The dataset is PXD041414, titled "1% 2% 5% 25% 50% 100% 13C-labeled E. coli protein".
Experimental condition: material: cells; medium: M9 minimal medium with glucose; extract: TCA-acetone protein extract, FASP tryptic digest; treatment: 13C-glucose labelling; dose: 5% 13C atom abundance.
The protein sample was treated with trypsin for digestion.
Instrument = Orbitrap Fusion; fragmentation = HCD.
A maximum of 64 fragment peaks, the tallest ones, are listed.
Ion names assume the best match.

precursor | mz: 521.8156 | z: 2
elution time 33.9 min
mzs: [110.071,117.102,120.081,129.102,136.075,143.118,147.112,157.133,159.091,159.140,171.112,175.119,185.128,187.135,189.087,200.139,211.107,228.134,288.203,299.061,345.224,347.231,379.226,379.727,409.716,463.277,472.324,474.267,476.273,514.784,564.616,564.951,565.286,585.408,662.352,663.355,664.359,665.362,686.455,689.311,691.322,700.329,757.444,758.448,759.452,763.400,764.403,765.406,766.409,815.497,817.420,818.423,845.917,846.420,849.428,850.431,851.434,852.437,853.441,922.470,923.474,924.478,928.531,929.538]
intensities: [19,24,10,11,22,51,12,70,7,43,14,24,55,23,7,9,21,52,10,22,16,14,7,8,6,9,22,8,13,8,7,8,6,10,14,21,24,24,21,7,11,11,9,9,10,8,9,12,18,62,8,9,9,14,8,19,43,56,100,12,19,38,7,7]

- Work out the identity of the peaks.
  175.119: y1, 288.203: y2, 472.324: y4, 585.408: y5, 686.455: y6, 815.497: y7, 228.134: b2, 463.277: y8-18^2, 211.107: b2-17, 200.139: a2

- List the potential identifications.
  1. VQETIAIIR (99%)

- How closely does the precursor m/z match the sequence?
  Referenced to the computed m/z of 521.8164, the error is -1.5 ppm.